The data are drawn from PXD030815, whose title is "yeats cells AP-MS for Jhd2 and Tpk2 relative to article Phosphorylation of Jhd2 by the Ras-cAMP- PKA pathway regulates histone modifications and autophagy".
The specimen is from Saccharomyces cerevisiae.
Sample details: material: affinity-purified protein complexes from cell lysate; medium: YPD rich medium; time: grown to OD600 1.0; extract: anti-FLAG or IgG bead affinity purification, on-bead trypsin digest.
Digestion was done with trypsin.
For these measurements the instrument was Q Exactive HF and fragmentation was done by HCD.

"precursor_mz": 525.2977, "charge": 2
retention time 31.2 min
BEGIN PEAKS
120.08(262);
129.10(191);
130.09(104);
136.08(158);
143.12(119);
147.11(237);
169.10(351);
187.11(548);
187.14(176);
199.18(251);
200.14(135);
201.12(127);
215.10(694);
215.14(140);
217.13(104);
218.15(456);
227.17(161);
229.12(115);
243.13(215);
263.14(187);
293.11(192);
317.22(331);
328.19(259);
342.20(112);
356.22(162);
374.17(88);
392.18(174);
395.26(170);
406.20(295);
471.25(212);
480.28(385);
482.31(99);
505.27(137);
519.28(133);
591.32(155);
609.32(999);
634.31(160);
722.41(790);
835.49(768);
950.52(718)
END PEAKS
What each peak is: 147.11: y1 +K | 218.15: y2 +A | 317.22: y3 +V | 480.28: y4 +Y | 609.32: y5 +E | 722.41: y6 +I | 835.49: y7 +L | 950.52: y8 +D | 215.10: b2 +VD | 328.19: b3 +L | 129.10: y1-H2O | 130.09: y1-NH3 | 200.14: y2-H2O | 201.12: y2-NH3 | 591.32: y5-H2O | 187.11: a2 | 199.18: int(LI-CO) | 215.14: int(IE-CO) | 227.17: int(LI) | 229.12: int(DL) | 243.13: int(IE) | 263.14: int(YV) | 293.11: int(EY) | 342.20: int(DLI) | 356.22: int(LIE) | 374.17: int(EYV-H2O) | 392.18: int(EYV) | 406.20: int(IEY) | 471.25: int(DLIE) | 505.27: int(IEYV) | 519.28: int(LIEY) | 136.08: immonium Y
Suggested sequence: VDLIEYVAK (99%)
Modified residues: none
Calculated monoisotopic mass: 1048.5805 Da
Share of listed intensity explained: 87%
Species: Saccharomyces cerevisiae
Termini: one end was not made by the enzyme
Stretches of unproven order: none